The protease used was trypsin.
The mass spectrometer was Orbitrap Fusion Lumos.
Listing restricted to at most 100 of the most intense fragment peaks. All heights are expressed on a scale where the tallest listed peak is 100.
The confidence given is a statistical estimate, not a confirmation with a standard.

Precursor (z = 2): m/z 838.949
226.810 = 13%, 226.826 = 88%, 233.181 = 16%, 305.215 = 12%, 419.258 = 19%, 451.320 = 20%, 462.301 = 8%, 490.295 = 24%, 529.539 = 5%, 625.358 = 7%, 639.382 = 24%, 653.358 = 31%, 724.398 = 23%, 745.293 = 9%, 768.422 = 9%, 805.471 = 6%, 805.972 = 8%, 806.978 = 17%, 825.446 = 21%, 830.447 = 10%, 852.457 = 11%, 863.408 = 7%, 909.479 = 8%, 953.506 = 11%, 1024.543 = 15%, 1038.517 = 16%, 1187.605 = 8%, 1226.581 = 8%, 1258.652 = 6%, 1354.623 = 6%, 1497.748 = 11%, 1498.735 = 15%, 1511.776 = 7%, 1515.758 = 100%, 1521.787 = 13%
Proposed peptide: [+304.2071]-NAYAQGEGMK[+304.2071], probability 99%
Modifications: a TMTpro tag on the N-terminus and a TMTpro tag on K10
Chemical formula: C60[13C]14H119N15[15N]4O22S
Calculated mass: 1675.8849 Da
Matched intensity: 46%
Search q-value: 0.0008
Precursor neutral mass: 1675.883 Da
Peptide ends: one end was not made by the enzyme
Peak labels: {"b3": 653.358, "b2": 490.295, "y3": 639.382, "b4": 724.398, "y5": 825.446, "y1": 451.320, "b1": 419.258, "b7": 1038.517, "y7": 1024.543, "whole tag": 305.215, "b5": 852.457, "y6": 953.506, "y4": 768.422, "a2": 462.301, "y8": 1187.605, "b6": 909.479, "b9": 1226.581, "a3": 625.358, "y9": 1258.652}